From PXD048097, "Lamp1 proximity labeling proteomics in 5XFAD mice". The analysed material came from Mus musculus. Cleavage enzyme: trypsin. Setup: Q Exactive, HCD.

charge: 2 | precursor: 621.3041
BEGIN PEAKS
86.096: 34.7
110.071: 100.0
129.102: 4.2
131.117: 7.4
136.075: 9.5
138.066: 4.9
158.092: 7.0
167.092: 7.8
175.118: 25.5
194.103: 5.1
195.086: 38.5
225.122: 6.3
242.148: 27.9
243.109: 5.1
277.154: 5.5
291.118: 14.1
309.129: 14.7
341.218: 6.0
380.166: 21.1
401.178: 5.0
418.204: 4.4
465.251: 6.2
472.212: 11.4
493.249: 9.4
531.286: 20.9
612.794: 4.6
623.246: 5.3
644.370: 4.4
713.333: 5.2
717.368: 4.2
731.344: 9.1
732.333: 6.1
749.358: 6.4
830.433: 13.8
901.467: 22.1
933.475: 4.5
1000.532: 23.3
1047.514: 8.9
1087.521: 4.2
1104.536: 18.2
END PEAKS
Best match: HGNALW[+31.9898]LNER
Certainty: 90%
Runners-up: none
Modifications: dioxidation on W6
Formula: C53H80N18O17
Calculated monoisotopic mass: 1240.5949 Da
Intensity explained: 69%
Bonds covered: 8 of 9
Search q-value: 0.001
Observed mass: 1240.594 Da
Stretches of unproven order: N8-E9
Peak annotations: 86.096: Imm-L/I; 110.071: Imm-H; 158.092: y1-NH3; 167.092: a2; 175.118: y1; 195.086: b2; 243.109: int GNA; 291.118: b3-H2O; 309.129: b3; 380.166: b4; 401.178: y3-NH3; 418.204: y3; 465.251: a5; 493.249: b5; 531.286: y4; 612.794: prec-NH3++; 731.344: y5-H2O; 732.333: y5-NH3; 749.358: y5; 933.475: y7; 1047.514: y8; 1104.536: y9